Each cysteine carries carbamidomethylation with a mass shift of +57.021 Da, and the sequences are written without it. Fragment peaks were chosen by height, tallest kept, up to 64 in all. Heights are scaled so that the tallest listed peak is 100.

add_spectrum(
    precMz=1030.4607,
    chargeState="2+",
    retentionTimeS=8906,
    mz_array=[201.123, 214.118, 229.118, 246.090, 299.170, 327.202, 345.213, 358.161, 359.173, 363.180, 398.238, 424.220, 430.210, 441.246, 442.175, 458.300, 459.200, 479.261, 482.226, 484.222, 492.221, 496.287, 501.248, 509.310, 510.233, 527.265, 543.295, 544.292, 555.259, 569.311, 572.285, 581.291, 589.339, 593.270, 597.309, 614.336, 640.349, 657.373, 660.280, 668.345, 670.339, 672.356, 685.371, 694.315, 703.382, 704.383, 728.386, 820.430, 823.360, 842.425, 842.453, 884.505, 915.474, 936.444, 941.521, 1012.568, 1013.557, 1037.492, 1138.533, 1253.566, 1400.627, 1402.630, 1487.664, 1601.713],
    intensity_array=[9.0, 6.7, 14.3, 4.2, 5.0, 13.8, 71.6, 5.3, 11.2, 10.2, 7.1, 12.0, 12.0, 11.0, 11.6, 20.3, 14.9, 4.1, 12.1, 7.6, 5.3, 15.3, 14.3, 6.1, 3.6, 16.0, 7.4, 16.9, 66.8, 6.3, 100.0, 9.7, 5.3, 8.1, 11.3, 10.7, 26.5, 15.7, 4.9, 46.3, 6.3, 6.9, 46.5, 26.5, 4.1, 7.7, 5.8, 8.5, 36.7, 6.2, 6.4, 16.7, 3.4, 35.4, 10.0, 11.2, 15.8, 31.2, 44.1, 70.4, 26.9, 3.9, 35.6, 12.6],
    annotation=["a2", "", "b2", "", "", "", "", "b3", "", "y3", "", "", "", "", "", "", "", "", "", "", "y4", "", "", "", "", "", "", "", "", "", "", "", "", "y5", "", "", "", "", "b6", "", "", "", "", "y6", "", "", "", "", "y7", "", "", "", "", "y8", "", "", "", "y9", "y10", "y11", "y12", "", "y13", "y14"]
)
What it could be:
#1 VEETNSFDTTLETTEGMR (prob. 99%)
Modifications: none
Chemical formula: C84H134N22O36S
Matched intensity: 33%
Cleavages seen: 14 of 17
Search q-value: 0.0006
Observed mass: 2058.907 Da
Residues whose order the peaks leave open: V1-E2, G16-R18

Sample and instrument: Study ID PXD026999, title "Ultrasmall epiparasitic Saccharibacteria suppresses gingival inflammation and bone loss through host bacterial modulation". Sample organism: Schaalia odontolytica. The protein sample was treated with trypsin for digestion. For these measurements the instrument was Orbitrap Fusion.